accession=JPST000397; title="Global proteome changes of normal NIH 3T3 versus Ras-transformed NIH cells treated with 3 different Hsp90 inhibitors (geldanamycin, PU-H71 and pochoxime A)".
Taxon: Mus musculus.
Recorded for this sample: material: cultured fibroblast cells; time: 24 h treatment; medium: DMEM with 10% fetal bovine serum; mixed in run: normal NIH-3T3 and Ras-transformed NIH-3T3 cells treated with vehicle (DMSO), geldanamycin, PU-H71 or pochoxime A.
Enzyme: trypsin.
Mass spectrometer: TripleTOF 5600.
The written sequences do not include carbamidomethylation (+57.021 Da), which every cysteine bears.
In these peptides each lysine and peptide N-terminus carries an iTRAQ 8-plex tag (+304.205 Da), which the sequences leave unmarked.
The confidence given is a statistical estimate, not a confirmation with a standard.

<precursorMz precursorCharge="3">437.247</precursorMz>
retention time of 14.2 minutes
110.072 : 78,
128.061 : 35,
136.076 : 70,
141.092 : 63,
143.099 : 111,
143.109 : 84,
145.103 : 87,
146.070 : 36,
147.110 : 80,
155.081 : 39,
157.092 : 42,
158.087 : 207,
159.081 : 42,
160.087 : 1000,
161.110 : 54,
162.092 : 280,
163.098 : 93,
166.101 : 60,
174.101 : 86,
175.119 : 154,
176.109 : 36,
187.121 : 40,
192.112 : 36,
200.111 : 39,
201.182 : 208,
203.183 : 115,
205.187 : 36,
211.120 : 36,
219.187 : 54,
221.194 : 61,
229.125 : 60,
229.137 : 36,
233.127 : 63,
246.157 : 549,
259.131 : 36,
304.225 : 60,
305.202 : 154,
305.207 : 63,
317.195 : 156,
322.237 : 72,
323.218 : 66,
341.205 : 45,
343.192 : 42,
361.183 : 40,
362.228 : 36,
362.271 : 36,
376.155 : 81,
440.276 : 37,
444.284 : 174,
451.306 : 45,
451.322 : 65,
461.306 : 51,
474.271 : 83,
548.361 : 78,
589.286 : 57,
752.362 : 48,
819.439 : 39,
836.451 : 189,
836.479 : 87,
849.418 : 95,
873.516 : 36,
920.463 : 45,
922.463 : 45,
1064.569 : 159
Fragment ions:
  175.119 y1
  246.157 y2
  361.183 y3
  474.271 y4
  589.286 y5
  752.362 y6
  849.418 y7
  461.306 b1
  836.451 b4
  1064.569 b6
  229.125 y2-NH3
  819.439 b4-NH3
  136.076 imm Y
Suggested sequence: RPYDLDAR (confidence 0.90)
Molecular formula: C50[13C]7H92N17[15N]O17 | Calculated mass: 1308.7093 Da | Matched intensity: 25% | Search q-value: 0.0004 | Species: Mus musculus | Precursor neutral mass: 1308.719 Da | Stretches of unproven order: none